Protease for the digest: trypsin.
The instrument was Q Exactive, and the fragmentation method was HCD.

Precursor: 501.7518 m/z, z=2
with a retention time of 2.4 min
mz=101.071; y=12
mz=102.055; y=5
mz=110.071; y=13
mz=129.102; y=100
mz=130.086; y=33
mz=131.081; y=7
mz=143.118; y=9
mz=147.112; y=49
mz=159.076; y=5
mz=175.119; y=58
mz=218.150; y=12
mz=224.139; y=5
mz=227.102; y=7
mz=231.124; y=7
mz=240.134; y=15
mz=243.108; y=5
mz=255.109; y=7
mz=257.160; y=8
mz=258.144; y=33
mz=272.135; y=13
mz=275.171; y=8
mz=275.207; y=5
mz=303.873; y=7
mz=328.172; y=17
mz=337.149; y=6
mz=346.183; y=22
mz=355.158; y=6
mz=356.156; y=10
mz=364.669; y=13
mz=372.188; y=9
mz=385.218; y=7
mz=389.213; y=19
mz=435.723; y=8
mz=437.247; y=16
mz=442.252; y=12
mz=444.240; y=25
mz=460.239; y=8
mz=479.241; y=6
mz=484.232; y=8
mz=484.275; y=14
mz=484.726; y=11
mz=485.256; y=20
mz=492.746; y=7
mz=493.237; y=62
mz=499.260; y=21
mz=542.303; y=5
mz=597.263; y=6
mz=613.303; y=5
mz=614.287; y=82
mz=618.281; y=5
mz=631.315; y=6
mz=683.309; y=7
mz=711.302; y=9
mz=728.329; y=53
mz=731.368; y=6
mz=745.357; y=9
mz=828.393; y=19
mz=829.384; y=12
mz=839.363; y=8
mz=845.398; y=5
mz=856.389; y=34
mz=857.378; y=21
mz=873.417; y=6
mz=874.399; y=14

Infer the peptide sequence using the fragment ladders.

The 2+ precursor at m/z 501.7518 corresponds to a neutral mass of 1001.489 Da.

Take water plus a proton (19.018) as the start and read the y series from the C-terminus:
y1 147.112: +128.094 = K
y2 275.171: +128.059 = Q
y3 389.213: +114.042 = N
y5 618.281: +229.068 = perhaps D + N (order unknown)
y6 731.368: +113.087 = L/I
From the final y ion to the full peptide (MH+): 271.13 = perhaps D + R (order unknown)

From the N-terminus, the b series, with one proton (1.007) as its origin:
b2 272.135: +271.128 = perhaps D + R (order unknown)
b3 385.218: +113.083 = L/I
b4 499.260: +114.042 = N
b5 614.287: +115.027 = D
b6 728.329: +114.042 = N
b7 856.389: +128.060 = Q
Delta (MH+ - H2O - last b): 128.10 = K

These steps get as far as [gap 271.128]LNDNQK, leaving the gaps open. L = Leu or Ile.

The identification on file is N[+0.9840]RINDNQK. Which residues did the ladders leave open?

N[+0.9840]R weighs 271.128, for the gap of 271.128.
The peptide's calculated mass is 1001.489 Da.

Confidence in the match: almost certain, 99%
Annotated peaks: imm(Q) = 101.071 | y1-H2O = 129.102 | y1-NH3 = 130.086 | y1 = 147.112 | NQ internal = 243.108 | b2-NH3 = 255.109 | y2-H2O = 257.160 | y2-NH3 = 258.144 | b2 = 272.135 | y2 = 275.171 | b6-NH3 2+ = 356.156 | b6 2+ = 364.669 | y3-NH3 = 372.188 | b3 = 385.218 | y3 = 389.213 | y7-NH3 2+ = 435.723 | y7 2+ = 444.240 | precursor-H2O 2+ = 492.746 | precursor-NH3 2+ = 493.237 | b4 = 499.260 | b5-NH3 = 597.263 | b5 = 614.287 | y5 = 618.281 | b6-NH3 = 711.302 | b6 = 728.329 | y6 = 731.368 | a7 = 828.393 | b7-NH3 = 839.363 | b7 = 856.389